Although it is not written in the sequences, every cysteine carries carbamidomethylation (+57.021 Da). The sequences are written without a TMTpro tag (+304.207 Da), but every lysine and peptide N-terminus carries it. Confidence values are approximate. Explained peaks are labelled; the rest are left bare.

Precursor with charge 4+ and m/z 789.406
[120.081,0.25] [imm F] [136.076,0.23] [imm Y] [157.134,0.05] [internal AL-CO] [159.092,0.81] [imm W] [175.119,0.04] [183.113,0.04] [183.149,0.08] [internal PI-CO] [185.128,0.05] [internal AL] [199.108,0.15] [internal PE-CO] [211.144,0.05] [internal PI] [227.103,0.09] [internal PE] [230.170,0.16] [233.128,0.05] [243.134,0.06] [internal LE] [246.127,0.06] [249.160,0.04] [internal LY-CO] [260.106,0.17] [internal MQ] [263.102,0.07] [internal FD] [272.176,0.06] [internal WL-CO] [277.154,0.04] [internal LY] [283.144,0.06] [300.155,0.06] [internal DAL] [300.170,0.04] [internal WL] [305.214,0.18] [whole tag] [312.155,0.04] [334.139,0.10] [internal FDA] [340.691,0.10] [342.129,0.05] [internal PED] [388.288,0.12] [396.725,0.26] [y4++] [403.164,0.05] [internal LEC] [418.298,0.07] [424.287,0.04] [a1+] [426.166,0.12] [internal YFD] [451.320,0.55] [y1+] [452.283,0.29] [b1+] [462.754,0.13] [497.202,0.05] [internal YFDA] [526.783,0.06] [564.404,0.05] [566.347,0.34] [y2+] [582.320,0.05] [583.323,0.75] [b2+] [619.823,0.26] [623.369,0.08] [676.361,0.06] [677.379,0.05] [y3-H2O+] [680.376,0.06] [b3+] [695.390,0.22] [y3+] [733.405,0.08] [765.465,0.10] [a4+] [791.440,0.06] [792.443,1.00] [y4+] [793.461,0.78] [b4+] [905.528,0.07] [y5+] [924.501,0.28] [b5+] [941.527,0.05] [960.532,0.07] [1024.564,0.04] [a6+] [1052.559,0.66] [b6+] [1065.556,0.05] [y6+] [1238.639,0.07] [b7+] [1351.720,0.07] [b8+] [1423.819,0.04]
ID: FMPIMQWLYFDALECLPEDK [99%]
Modified residues: only the fixed ones; Formula: C135[13C]14H222N26[15N]4O38S3; Calculated mass: 3153.5875 Da; Cleavages seen: 14 of 19; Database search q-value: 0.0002; Protein: Ubiquitin-like modifier-activating enzyme 1 (Uba1, Q02053); Protein positions: 417-436; Protein's organism: Mus musculus; Neutral mass: 3153.595 Da

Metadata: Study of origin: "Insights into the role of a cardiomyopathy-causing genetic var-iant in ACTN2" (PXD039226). Sample origin: Mus musculus. Experimental condition: strain: C57BL/6J; material: embryonic heart ventricle; time: embryonic day 15.5; multiplexed genotypes: wild type and homozygous Actn2 p.Met228Thr (6 each). Cleaved with trypsin. Instrument of acquisition: Q Exactive HF.